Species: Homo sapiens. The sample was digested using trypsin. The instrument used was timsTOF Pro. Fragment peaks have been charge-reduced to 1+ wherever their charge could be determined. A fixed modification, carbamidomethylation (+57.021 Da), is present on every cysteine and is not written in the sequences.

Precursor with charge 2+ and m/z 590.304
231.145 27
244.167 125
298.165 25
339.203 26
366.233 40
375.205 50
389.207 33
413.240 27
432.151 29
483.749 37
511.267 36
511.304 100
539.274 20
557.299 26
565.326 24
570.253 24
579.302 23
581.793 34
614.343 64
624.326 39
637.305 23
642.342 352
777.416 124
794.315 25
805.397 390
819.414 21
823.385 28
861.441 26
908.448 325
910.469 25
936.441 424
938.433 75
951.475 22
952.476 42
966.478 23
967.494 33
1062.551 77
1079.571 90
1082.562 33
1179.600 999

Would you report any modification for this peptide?
None to report.

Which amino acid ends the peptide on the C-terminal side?
The residue is lysine (K).

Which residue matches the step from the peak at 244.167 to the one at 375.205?
A gap of 131.038 fits methionine (M), residue mass 131.040.

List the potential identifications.
GRPVTMYMPK, probability 99%

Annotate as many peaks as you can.
244.167	y2
375.205	y3
966.478	y8
483.749	y8++
511.304	b5
642.342	b6
805.397	b7
936.441	b8
624.326	b6-H2O
614.343	a6
908.448	a8
581.793	precursor-NH3++
1179.600	precursor

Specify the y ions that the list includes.
y2, y3 and y8.

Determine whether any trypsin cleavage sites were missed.
No, none.

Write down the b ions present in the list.
b5, b6, b7 and b8.